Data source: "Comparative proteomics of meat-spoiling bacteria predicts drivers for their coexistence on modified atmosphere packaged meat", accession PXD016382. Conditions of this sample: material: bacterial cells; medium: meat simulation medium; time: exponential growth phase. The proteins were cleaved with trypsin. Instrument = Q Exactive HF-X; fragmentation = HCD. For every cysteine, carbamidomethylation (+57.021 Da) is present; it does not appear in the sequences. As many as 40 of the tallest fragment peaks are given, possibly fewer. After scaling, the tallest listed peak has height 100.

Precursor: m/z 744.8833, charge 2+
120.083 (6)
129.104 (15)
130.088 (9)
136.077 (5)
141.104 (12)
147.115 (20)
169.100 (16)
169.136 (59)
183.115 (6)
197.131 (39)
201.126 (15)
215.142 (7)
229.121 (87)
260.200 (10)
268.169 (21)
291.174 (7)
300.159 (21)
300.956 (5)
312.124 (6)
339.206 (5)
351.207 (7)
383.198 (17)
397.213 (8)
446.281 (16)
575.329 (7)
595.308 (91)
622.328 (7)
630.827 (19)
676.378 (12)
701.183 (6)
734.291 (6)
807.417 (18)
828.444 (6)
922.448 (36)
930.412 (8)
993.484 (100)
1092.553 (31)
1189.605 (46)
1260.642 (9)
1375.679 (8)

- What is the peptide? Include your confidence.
  LDAPVADMTEWIK (99%)

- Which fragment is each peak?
  y1 (147.115) | y2 (260.200) | y3 (446.281) | y4 (575.329) | y5 (676.378) | y6 (807.417) | y7 (922.448) | y8 (993.484) | y9 (1092.553) | y10 (1189.605) | y10^2 (595.308) | y11 (1260.642) | y11^2 (630.827) | y12 (1375.679) | b2 (229.121) | b3 (300.159) | b4 (397.213) | y1-H2O (129.104) | y1-NH3 (130.088) | a2 (201.126) | int AP-CO (141.104) | int AP (169.100) | int PV-CO (169.136) | int PV (197.131) | int APV (268.169) | int APVA (339.206) | int DAPV (383.198)

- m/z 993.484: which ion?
  For m/z 993.484, the assignment is y8: the last 8 residues (ADMTEWIK), charge 1+.